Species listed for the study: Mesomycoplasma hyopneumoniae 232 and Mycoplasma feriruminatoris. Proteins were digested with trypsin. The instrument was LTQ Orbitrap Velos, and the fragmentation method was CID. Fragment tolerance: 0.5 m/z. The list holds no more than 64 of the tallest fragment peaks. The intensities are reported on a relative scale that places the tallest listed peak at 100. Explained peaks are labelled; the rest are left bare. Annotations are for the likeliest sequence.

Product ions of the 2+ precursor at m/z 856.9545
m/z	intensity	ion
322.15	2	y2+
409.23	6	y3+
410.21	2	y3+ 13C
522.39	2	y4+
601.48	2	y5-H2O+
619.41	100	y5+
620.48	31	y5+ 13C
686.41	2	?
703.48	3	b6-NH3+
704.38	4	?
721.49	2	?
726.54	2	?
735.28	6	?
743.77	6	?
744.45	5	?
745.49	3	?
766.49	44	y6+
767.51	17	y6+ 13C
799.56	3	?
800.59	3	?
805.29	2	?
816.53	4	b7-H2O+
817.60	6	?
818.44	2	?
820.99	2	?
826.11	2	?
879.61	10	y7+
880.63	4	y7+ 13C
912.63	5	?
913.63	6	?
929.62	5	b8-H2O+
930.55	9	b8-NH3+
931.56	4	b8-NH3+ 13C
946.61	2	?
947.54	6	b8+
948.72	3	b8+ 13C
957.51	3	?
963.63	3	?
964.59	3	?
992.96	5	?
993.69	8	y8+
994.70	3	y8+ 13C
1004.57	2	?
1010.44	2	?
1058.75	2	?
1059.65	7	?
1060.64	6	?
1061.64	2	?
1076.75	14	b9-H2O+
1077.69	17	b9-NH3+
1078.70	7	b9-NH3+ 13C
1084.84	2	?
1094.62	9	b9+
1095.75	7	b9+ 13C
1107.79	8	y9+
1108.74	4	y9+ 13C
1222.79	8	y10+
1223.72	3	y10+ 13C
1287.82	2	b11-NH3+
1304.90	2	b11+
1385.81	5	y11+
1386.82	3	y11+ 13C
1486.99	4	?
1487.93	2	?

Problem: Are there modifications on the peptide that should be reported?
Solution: No modifications to list.

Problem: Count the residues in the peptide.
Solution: A total of 14 residues.

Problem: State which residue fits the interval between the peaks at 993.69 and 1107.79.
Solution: The step is 114.10; asparagine (N) has residue mass 114.04 and matches it.

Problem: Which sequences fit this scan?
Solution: LLTYDNNLFPLSFR, probability 0.99

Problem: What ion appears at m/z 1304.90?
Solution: The signal at m/z 1304.90 is annotated b11+: the first 11 residues (LLTYDNNLFPL), charge 1+.

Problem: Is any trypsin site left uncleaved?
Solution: No missed sites.